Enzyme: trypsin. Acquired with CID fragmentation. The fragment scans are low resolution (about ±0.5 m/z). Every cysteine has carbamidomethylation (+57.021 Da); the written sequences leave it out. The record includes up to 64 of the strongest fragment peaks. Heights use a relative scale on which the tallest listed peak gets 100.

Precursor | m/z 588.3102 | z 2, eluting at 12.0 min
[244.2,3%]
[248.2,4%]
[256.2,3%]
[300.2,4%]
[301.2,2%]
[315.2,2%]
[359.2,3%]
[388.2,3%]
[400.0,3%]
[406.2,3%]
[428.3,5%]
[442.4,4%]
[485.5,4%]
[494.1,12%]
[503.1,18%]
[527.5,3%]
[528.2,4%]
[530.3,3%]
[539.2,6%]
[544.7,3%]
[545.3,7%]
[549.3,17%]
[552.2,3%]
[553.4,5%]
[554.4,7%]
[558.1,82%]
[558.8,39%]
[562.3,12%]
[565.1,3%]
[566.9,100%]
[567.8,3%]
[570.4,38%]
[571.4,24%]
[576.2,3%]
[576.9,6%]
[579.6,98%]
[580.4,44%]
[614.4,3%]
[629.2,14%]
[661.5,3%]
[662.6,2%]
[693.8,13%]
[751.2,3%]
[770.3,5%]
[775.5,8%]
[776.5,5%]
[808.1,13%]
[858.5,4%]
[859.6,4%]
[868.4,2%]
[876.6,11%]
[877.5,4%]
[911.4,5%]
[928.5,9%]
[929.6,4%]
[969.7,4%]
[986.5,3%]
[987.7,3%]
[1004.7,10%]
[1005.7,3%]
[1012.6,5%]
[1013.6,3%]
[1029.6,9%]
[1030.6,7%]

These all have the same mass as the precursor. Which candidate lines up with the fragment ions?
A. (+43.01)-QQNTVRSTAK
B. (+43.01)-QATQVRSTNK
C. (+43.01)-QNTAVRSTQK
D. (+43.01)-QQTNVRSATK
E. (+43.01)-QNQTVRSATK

D
In terms of matched b and y ions, the counts are 10 for A, 4 for B, 3 for C, 14 for D and 10 for E.

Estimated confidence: 90%
Ion assignments:
248.2,y2
300.2,b2
406.2,y4
494.1,y9-H2O++
503.1,y9++
545.3,y5-NH3
562.3,y5
579.6,precursor-H2O++
614.4,b5
661.5,y6
775.5,y7
776.5,y7 isotope
858.5,y8-H2O
859.6,y8-NH3
876.6,y8
877.5,y8 isotope
928.5,b8
929.6,b8 isotope
986.5,y9-H2O
1004.7,y9
1005.7,y9 isotope
1012.6,b9-NH3
1013.6,b9-NH3 isotope
1029.6,b9